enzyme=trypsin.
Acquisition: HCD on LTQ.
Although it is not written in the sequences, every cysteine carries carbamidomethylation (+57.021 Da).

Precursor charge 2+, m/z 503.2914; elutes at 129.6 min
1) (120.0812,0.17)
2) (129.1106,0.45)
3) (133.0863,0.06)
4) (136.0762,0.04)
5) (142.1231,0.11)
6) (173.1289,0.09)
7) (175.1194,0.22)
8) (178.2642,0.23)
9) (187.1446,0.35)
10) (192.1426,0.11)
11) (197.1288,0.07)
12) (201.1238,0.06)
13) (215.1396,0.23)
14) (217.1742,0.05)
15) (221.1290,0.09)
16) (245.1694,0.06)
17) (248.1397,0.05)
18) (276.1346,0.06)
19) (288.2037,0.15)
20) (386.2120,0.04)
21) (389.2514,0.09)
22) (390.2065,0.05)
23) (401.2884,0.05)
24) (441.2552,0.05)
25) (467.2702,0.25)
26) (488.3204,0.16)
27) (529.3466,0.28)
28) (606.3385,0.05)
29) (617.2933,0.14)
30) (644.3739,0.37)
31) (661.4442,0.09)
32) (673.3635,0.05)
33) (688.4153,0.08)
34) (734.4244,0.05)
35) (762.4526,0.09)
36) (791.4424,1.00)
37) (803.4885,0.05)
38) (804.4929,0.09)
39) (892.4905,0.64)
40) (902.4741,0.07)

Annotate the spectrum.
y1 = 175.1194; y2 = 288.2037; y3 = 401.2884; y4 = 529.3466; y5 = 644.3739; y6 = 791.4424; y7 = 892.4905; b2 = 215.1396; b2-H2O = 197.1288; a2 = 187.1446; F immonium = 120.0812

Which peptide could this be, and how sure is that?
{"ITFDQLIR": "near certain, 99%"}

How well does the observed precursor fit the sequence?
The mass error is +2.7 ppm, as the calculated m/z is 503.2900.

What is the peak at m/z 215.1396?
The peak at m/z 215.1396 is the ion b2, which here means the first 2 residues (IT), charge 1+.